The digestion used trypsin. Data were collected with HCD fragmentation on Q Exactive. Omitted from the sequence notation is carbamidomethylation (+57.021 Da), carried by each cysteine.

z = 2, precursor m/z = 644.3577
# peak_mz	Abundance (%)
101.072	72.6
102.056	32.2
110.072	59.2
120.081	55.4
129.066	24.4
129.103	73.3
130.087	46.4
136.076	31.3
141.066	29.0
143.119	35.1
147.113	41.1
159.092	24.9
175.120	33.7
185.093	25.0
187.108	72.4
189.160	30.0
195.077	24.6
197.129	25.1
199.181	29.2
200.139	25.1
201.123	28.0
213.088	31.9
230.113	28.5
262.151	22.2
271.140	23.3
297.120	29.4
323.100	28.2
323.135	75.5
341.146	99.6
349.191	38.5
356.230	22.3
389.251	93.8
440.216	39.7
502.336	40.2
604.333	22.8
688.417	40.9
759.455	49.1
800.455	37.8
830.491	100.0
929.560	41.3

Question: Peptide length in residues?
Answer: Residue count: 10.

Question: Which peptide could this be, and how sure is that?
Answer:
* ETQVAAWLK[GG]K (prob. 0.99)

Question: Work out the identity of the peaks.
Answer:
- 147.113: y1
- 389.251: y2
- 502.336: y3
- 688.417: y4
- 759.455: y5
- 830.491: y6
- 929.560: y7
- 129.103: y1-H2O
- 130.087: y1-NH3
- 213.088: b2-H2O
- 341.146: b3-H2O
- 440.216: b4-H2O
- 102.056: a1
- 230.113: TQ internal
- 356.230: LK[GG] internal
- 101.072: immonium Q
- 159.092: immonium W

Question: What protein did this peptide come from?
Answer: HAUS augmin-like complex subunit 1 (HAUS1, Q96CS2), residues 8 to 17.

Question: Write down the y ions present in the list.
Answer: y1, y2, y3, y4, y5, y6 and y7.

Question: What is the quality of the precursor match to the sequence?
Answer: Calculated m/z 644.3564 implies an error of +2.0 ppm.